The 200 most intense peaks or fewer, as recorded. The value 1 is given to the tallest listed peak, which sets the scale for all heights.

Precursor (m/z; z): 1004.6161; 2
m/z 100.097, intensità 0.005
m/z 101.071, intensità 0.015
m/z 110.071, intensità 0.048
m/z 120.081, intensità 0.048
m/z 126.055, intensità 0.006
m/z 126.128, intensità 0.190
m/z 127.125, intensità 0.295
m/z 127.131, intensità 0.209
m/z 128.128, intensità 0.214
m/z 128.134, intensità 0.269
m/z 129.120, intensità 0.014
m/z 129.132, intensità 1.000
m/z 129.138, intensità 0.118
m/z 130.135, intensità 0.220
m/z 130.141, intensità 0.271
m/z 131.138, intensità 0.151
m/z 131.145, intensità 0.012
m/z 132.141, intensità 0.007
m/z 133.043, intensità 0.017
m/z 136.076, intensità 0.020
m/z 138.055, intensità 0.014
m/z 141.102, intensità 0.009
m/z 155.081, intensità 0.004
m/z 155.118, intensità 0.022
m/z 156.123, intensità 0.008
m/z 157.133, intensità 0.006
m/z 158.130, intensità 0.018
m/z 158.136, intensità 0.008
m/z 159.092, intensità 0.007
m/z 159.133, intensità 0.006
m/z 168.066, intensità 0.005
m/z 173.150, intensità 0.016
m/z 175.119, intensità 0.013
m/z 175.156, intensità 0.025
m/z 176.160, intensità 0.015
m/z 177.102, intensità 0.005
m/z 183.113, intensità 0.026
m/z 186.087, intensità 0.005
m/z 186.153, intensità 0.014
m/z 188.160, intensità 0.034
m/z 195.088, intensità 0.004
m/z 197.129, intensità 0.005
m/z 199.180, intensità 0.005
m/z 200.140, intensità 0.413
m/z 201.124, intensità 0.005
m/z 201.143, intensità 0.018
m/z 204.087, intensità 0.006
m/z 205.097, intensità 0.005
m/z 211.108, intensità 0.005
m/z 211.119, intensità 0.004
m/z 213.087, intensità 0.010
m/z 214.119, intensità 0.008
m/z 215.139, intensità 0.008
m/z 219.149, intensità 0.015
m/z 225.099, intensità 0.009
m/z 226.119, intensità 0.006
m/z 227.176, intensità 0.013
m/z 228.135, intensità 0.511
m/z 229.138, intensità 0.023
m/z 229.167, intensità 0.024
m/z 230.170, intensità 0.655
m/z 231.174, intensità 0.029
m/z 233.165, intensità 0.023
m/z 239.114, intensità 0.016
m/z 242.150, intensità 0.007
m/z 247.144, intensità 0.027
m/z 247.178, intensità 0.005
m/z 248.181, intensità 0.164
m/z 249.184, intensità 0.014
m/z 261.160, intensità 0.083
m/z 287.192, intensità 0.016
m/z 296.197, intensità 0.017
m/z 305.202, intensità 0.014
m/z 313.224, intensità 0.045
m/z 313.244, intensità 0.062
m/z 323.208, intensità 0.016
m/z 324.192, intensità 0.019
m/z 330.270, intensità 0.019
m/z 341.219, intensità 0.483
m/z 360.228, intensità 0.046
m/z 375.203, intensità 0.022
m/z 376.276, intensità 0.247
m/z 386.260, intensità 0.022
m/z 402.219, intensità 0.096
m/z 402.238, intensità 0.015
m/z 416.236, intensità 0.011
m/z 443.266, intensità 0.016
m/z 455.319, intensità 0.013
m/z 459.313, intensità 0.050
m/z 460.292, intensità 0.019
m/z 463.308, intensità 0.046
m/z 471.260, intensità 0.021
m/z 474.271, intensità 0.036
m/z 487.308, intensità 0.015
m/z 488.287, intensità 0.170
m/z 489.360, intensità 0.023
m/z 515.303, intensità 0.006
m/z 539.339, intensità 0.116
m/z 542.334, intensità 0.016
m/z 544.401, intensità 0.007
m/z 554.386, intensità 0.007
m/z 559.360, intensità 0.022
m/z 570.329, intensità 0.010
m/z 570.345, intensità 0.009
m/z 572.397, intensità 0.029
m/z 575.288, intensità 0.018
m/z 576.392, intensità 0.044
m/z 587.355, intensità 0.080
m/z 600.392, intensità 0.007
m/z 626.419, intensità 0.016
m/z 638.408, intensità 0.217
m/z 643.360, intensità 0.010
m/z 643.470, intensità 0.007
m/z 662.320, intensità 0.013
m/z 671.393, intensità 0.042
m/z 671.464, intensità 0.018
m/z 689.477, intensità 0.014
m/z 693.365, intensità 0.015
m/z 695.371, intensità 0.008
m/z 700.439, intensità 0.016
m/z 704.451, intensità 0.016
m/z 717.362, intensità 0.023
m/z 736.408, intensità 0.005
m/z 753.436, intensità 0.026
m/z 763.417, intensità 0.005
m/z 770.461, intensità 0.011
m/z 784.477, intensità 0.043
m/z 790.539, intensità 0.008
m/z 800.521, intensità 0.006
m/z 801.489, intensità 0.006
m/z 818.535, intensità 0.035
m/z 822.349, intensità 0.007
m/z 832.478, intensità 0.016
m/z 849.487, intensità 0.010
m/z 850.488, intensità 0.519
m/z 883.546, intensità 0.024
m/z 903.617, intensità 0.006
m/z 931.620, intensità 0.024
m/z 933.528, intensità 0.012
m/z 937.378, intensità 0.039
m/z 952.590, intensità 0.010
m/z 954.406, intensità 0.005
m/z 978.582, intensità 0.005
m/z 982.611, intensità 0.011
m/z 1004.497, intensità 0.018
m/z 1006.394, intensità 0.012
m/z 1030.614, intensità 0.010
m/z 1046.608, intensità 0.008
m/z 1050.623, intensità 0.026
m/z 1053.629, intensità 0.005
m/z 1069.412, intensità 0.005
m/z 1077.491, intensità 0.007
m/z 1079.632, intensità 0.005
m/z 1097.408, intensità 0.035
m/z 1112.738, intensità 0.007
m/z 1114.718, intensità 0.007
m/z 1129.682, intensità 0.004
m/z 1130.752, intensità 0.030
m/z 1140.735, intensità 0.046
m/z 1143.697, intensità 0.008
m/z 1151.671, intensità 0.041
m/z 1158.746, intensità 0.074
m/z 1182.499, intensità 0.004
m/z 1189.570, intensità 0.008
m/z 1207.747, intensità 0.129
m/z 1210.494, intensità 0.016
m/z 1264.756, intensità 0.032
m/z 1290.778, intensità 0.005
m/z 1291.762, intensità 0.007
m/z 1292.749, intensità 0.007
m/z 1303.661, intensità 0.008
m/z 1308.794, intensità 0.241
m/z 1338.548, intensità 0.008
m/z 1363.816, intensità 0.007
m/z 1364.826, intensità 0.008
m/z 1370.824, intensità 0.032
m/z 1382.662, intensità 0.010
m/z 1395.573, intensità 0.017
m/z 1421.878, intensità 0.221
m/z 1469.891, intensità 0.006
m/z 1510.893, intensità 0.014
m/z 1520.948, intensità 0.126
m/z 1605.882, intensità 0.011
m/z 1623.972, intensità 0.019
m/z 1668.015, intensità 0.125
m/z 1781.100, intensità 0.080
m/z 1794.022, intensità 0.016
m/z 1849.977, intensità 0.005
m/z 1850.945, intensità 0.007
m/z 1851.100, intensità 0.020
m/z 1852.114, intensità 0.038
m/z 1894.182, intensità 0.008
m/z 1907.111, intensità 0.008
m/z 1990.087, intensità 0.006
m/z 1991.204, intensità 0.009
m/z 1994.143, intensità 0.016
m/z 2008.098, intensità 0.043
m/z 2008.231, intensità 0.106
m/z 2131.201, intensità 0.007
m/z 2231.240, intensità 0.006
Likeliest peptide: NILFVITK(tmt)PDVYK(tmt)
ID confidence: 99%
Calculated mass: 2007.2174 Da
Share of listed intensity explained: 80%
Bonds covered: 12 of 12
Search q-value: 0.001
Precursor neutral mass: 2007.218 Da
Residues the ladder does not order: none
Identified fragments: 376.276 is y1 +K(tmt); 539.339 is y2 +Y; 638.408 is y3 +V; 753.436 is y4 +D; 850.488 is y5 +P; 1207.747 is y6 +K(tmt); 1308.794 is y7 +T; 1421.878 is y8 +I; 1520.948 is y9 +V; 1668.015 is y10 +F; 1781.100 is y11 +L; 1894.182 is y12 +I; 228.135 is b2 +NI; 341.219 is b3 +L; 488.287 is b4 +F; 587.355 is b5 +V; 700.439 is b6 +I; 801.489 is b7 +T; 1158.746 is b8 +K(tmt); 1370.824 is b10 +PD; 1469.891 is b11 +V; 736.408 is y4-NH3; 832.478 is y5-H2O; 1290.778 is y7-H2O; 1291.762 is y7-NH3; 211.108 is b2-NH3; 323.208 is b3-H2O; 324.192 is b3-NH3; 471.260 is b4-NH3; 570.329 is b5-NH3; 1140.735 is b8-H2O; 200.140 is a2; 313.224 is a3; 460.292 is a4; 559.360 is a5; 1130.752 is a8; 2008.231 is precursor; 197.129 is IT-H2O internal; 199.180 is IL-CO internal; 213.087 is PD internal; 215.139 is IT internal; 219.149 is FV-CO internal; 227.176 is IL internal; 233.165 is LF-CO internal; 247.144 is FV internal; 261.160 is LF internal; 360.228 is LFV internal; 455.319 is K(tmt)P internal; 459.313 is TK(tmt) internal; 554.386 is ITK(tmt)-H2O internal; 570.345 is K(tmt)PD internal; 572.397 is ITK(tmt) internal; 671.393 is TK(tmt)PD internal; 671.464 is VITK(tmt) internal; 120.081 is imm F; 136.076 is imm Y; 230.170 is intact tag; 126.128 is reporter; 127.125 is reporter; 127.131 is reporter; 128.128 is reporter; 128.134 is reporter; 129.132 is reporter; 129.138 is reporter; 130.135 is reporter; 130.141 is reporter; 131.138 is reporter; 131.145 is reporter; 132.141 is reporter 13C; 201.143 is a2 13C; 229.138 is b2 13C; 231.174 is intact tag 13C

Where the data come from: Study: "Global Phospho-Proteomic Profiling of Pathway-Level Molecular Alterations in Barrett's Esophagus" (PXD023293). Organism(s): Homo sapiens. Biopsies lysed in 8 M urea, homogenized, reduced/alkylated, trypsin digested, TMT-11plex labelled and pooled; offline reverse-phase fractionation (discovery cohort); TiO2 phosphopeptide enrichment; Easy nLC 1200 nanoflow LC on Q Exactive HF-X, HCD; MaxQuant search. Protein digestion was performed with trypsin. These spectra were measured on Q Exactive HF-X. The peak lists were processed by MaxQuant, which moves fragments of known charge to their 1+ m/z.